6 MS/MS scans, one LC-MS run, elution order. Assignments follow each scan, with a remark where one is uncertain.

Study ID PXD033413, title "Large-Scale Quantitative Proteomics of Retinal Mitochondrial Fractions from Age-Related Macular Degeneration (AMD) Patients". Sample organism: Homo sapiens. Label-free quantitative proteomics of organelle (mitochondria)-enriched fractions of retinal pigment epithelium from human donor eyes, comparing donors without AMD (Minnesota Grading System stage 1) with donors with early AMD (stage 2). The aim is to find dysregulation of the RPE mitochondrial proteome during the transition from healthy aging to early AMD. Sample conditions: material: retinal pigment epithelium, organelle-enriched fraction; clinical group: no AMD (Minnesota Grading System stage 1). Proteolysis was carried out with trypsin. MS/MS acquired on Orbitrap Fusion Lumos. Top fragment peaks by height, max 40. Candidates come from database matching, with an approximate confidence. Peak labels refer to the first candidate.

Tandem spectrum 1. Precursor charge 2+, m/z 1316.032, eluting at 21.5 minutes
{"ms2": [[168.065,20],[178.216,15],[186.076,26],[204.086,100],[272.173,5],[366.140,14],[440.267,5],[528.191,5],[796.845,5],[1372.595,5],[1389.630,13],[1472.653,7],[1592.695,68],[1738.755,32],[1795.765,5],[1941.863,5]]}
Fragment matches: no assignments
Proposed sequence: unidentified
Neutral mass: 2630.049 Da

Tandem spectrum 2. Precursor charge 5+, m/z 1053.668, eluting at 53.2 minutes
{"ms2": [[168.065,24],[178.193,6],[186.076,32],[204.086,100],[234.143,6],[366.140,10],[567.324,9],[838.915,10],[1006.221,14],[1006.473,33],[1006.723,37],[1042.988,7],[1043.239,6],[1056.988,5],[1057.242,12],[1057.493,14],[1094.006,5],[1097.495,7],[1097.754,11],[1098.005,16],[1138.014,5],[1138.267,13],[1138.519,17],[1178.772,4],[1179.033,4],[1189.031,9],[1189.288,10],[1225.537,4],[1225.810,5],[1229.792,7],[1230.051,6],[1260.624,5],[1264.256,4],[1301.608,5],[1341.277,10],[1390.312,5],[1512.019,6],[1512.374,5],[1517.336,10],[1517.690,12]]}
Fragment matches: no assignments
Proposed sequence: no peptide assigned
Neutral mass: 5263.304 Da

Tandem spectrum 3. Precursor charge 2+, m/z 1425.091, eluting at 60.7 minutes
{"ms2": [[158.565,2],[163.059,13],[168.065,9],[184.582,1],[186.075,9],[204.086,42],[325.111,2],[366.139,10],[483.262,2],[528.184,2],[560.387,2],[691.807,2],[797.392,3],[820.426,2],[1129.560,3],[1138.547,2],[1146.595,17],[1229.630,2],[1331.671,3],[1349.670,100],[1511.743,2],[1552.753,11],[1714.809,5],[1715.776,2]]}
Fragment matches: no assignments
Proposed sequence: unassigned
Neutral mass: 2848.167 Da

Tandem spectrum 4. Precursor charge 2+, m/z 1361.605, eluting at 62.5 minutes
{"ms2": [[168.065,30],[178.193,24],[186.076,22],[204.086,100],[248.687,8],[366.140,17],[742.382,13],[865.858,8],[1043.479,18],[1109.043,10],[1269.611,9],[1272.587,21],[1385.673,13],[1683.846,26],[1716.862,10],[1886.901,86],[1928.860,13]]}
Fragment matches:
ion	m/z
y5	742.382
y8	1043.479
y10	1272.587
y11	1385.673
HexNAc-2H2O	168.065
HexNAc-H2O	186.076
HexNAc	204.086
HexHexNAc	366.140
Y0	1683.846
Y1	1886.901
Proposed sequence: LANLTQGEDQYYLR, glycosylated (about 1038 Da of glycan, composition uncertain)
Certainty: good, 90%
Alternatives: nothing close
Neutral mass: 2721.195 Da

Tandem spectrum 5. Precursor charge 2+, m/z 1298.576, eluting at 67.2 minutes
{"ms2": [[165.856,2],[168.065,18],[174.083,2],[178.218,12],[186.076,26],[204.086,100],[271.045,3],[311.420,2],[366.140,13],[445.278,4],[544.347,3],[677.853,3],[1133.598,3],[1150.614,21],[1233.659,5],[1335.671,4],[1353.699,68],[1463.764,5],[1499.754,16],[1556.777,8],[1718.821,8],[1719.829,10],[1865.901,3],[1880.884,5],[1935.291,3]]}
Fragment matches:
ion	m/z
y4	445.278
y5	544.347
HexNAc-2H2O	168.065
HexNAc-H2O	186.076
HexNAc	204.086
HexHexNAc	366.140
Y0	1150.614
Y1	1353.699
Y1+Fuc	1499.754
Y2	1556.777
Y3	1718.821
Y4	1880.884
Y3 isotope	1719.829
Proposed sequence: YN[+1444.5339]LSEVLQGK as its M+1 isotope
Certainty: good, 90%
Alternatives: nothing close
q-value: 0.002; Neutral mass: 2595.137 Da (M+1 peak)

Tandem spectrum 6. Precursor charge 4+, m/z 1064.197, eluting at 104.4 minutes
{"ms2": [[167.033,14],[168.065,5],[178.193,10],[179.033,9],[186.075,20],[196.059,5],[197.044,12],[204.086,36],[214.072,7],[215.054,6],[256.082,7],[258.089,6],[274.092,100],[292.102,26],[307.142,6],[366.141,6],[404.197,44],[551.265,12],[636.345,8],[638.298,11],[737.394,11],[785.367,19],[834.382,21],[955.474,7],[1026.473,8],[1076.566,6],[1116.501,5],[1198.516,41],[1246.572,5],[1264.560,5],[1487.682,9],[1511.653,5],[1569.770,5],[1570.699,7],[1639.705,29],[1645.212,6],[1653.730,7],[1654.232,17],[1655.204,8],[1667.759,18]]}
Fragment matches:
ion	m/z
y2	307.142
y3	404.197
y4	551.265
y5	638.298
y6	785.367
y8	955.474
y13	1570.699
y14	1667.759
y14++	834.382
b6	636.345
b7	737.394
b9	1026.473
b11	1198.516
b15	1639.705
HexNAc-2H2O	168.065
HexNAc-H2O	186.075
HexNAc	204.086
NeuAc-H2O	274.092
NeuAc	292.102
HexHexNAc	366.141
Y0++	1653.730
internal PC[+57.0215]	258.089
Y0++ isotope	1654.232
Proposed sequence: LASNHLTC[+57.0215]EGDPTNEPPTEQC[+57.0215]GLFSFPC[+57.0215]K, carrying O-linked sugar of composition HexNAc1Hex1NeuAc2 (+947.323 Da) at an undetermined site
Certainty: good, 90%
Alternatives: nothing close
Neutral mass: 4252.759 Da